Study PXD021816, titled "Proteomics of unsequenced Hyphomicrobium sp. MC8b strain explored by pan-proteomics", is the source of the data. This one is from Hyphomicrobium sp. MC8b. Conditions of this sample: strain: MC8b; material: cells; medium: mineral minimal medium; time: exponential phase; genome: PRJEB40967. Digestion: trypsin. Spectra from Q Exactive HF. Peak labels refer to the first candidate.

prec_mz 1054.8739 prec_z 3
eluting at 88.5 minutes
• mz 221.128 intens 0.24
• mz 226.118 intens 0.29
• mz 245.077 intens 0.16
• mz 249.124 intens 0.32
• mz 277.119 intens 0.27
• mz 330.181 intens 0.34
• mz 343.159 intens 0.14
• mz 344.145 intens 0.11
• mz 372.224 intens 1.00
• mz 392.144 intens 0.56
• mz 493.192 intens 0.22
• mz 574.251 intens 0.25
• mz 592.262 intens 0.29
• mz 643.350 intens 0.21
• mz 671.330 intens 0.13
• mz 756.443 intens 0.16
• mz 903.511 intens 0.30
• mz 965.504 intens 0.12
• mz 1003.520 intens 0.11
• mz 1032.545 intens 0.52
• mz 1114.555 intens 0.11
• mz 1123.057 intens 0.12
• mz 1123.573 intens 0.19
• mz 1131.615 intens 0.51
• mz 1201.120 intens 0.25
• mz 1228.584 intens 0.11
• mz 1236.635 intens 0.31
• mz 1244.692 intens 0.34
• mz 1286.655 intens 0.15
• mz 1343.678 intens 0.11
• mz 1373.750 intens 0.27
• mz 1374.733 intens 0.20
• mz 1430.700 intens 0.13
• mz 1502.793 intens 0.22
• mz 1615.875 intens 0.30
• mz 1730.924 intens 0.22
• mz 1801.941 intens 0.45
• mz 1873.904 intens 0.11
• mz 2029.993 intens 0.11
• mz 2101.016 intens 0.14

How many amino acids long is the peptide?
Number of residues: 28.

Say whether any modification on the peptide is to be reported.
Negative.

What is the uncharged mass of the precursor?
With 1.00728 as the proton mass, (m/z − 1.00728) × 3 = 3161.600 Da.

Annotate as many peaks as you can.
- int TF-CO, 221.13
- int PQ, 226.12
- int ED, 245.08
- int TF, 249.12
- int FE, 277.12
- b3-H2O, 330.18
- int DVAG, 343.16
- int EDV, 344.15
- y3, 372.22
- int FED, 392.14
- int TFED, 493.19
- b5-H2O, 574.25
- b5, 592.26
- y5, 643.35
- y6, 756.44
- y7, 903.51
- y16^2+, 965.50
- y8, 1032.55
- y19-NH3^2+, 1114.56
- y19^2+, 1123.06
- y9, 1131.62
- y21^2+, 1201.12
- y22^2+, 1236.64
- y10, 1244.69
- y24^2+, 1343.68
- y11, 1373.75
- y12, 1502.79
- y13, 1615.88
- y14, 1730.92
- y15, 1801.94

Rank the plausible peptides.
1) VTFEDVAGVDEAKADLEEIVEFLRDPQK (highly likely, 90%)